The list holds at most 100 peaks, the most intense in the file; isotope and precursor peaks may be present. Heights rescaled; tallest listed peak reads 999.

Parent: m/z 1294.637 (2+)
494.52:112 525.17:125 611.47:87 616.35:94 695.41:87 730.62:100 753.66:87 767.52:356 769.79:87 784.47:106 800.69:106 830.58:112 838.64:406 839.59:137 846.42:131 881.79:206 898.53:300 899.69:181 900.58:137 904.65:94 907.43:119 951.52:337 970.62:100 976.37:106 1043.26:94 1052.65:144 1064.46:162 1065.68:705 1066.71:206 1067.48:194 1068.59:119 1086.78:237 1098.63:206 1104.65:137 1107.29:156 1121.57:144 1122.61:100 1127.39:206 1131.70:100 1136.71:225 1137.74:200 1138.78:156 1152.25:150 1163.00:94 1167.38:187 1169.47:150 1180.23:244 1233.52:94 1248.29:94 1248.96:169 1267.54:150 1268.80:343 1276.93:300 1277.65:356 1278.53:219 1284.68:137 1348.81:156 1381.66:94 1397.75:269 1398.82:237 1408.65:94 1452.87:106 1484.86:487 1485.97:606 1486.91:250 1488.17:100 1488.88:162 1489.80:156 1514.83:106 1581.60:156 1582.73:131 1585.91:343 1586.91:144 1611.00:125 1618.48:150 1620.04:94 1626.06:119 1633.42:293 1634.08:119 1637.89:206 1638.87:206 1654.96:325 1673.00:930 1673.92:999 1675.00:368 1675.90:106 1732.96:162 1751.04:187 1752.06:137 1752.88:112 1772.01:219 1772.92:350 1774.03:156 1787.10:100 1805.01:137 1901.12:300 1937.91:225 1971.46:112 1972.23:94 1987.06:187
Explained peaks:
| m/z | ion |
|---|---|
| 1673.92 | y16 isotope |
| 1673.00 | y16 |
| 1065.68 | y10 |
| 1484.86 | y14 |
| 838.64 | y8 |
| 767.52 | y7 |
| 1585.91 | y15 |
| 951.52 | y9 |
| 898.53 | b8-H2O |
| 1397.75 | y13 |
| 1398.82 | y13 isotope |
| 1136.71 | y11 |
| 1772.01 | y17 |
| 1066.71 | y10 isotope |
| 1637.89 | b15 |
| 1638.87 | b15 isotope |
| 1137.74 | y11 isotope |
| 1751.04 | b16 |
| 1987.06 | y19 |
| 899.69 | b8-H2O isotope |
| 1732.96 | b16-H2O |
| 1586.91 | y15 isotope |
| 839.59 | y8 isotope |
| 1104.65 | b10 |
| 1752.06 | b16 isotope |
| 1805.01 | b17-NH3 |
| 494.52 | y4 |
| 1452.87 | b13 |
Possible peptides:
1. TWSLNSQVSTSNFANLADGTYIAK (prob. 99%)
PTMs: none | Matched intensity: 41% | Bond coverage: 12 of 23 | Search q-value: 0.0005 | Stretches of unproven order: T1-N5, S6-Q7, N12-F13, D18-T20, Y21-K24

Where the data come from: Species listed for the study: Bathymodiolus thermophilus and Bathymodiolus azoricus. Sample conditions: material: gill tissue. The peptides result from digestion with trypsin. Fragment tolerance: 0.5 m/z.